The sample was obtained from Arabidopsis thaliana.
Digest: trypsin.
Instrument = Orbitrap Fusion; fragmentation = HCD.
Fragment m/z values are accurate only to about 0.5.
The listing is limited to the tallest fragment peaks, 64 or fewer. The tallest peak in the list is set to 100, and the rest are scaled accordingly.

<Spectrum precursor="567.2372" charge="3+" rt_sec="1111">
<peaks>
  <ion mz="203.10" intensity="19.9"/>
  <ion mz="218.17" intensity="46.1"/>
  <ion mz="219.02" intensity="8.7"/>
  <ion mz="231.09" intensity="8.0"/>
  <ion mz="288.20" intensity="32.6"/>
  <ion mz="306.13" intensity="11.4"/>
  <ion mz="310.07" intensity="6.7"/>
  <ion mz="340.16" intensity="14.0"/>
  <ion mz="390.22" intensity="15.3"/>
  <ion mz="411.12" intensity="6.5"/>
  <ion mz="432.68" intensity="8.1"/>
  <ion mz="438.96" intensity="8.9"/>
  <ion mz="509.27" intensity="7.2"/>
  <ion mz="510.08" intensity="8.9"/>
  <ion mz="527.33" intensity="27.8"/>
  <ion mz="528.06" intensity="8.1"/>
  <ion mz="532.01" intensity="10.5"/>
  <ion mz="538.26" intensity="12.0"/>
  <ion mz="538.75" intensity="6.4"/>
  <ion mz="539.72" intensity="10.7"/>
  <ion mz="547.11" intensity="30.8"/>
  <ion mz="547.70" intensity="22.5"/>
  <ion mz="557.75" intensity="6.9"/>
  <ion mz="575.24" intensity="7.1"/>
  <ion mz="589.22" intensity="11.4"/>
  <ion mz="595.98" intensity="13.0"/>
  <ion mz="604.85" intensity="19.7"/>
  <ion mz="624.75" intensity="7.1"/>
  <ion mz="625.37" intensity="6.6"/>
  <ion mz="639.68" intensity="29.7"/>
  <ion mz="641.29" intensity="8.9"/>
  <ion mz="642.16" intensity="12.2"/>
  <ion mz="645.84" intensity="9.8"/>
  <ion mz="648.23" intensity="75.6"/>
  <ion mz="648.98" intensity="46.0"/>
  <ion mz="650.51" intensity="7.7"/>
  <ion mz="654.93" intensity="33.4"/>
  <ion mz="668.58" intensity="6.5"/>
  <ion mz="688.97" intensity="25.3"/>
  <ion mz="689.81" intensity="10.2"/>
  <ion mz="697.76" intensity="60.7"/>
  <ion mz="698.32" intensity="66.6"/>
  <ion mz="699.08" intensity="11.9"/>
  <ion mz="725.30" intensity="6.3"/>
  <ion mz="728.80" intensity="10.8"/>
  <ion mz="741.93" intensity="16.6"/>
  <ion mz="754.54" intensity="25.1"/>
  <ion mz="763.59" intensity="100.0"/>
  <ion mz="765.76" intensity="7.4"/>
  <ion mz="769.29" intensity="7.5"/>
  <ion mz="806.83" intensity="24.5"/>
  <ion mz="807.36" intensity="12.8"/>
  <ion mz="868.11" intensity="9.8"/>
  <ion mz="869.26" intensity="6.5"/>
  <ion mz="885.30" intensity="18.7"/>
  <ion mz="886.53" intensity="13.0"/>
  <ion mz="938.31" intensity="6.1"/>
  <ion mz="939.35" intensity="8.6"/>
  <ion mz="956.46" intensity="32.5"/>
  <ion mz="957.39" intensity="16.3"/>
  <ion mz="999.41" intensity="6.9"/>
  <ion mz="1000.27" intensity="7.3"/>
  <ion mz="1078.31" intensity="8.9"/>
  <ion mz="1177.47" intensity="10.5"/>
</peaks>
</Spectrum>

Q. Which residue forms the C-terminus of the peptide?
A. K (lysine).

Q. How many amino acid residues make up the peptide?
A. Residues: 16.

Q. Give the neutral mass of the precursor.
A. Using (m/z − 1.00728) × 3, the mass is 1698.690 Da.

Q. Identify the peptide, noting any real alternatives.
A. SSMVSDHANEDHGDAK (0.99)

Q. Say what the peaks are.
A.
763.59: y14^2
648.23: y12^2
697.76: y13^2
218.17: y2
288.20: b3-H2O
956.46: y9
547.11: y10^2
527.33: y5
688.97: y13-H2O^2
806.83: y15^2
604.85: y11^2
885.30: y8
741.93: b14^2
957.39: y9 13C
390.22: y4
595.98: y11-H2O^2
642.16: y6
538.26: y10-H2O^2 or y15^3
589.22: b6-H2O
306.13: b3
432.68: y12^3
625.37: y6-NH3

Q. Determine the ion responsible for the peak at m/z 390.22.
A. m/z 390.22 is due to y4, that is, the last 4 residues (GDAK), charge 1+.

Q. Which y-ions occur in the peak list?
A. y2, y4, y5, y6, y8, y9, y10, y11, y12, y13, y14 and y15.

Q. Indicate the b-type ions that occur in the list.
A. b3 and b14.

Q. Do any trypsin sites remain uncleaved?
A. Zero.